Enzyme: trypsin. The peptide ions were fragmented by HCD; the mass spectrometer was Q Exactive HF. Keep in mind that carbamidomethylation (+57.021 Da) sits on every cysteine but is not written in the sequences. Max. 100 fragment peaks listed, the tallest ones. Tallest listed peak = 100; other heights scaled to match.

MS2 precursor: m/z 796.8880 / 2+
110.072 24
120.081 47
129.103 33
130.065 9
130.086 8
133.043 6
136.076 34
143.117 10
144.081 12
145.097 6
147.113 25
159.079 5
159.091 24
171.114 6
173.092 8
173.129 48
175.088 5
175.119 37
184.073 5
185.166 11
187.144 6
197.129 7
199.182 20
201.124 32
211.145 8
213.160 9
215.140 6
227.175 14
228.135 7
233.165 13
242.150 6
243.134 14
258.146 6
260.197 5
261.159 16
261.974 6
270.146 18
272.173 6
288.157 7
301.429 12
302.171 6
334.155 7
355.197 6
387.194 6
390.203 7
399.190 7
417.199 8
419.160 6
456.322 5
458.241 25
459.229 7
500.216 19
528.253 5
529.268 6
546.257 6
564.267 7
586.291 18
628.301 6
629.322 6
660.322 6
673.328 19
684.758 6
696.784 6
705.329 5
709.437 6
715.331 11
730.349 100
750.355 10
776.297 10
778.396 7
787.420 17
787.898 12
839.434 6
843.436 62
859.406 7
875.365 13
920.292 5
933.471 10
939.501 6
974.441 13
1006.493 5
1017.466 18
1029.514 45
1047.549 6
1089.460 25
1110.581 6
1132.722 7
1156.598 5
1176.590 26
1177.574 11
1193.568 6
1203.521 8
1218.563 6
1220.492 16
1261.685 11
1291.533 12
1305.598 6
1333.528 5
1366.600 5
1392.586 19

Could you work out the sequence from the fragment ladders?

Precursor neutral mass is 1591.761 Da (m/z 796.8880, charge state 2+).

y series, C-terminal end first, starting from the mass of water plus a proton (19.018):
y1 175.119: +156.101 = R
y 458.241: +283.122 = possibly P + W (order not shown)
y 529.268: +71.027 = A
y 586.291: +57.023 = G
y 673.328: +87.037 = S
y 730.349: +57.021 = G
y 843.436: +113.087 = L/I
y 1029.514: +186.078 = W
y 1176.590: +147.076 = F
The gap from the last y ion to the whole peptide (MH+) is 416.18, which corresponds to a stretch that the mass alone does not identify

b series, read from the N-terminus, beginning at a proton (1.007):
b 288.157: +287.150 = possibly M + R (order not shown)
b 417.199: +129.042 = E
b 564.267: +147.068 = F
b 750.355: +186.088 = W

These singly charged ions give only part of the sequence: <287.150>EFWLGSGA<283.122>R. Leu and Ile weigh the same, so both are written L.

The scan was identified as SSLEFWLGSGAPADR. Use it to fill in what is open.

The gap of 287.150 is SSL, calculated 287.148.
The gap of 283.122 is PAD, calculated 283.117.
Total: 1591.763 Da calculated, 1591.761 Da from the precursor.

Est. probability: 98%
Annotated peaks: immonium F (120.081), immonium W (159.091), y1 (175.119), internal LGS (258.146), b3-H2O (270.146), b3 (288.157), internal LEF (390.203), b4-H2O (399.190), b4 (417.199), y4 (458.241), y5 (529.268), b5-H2O (546.257), b5 (564.267), y6 (586.291), y7 (673.328), y8 (730.349), b6 (750.355), y9 (843.436), y10 (1029.514), y11 (1176.590)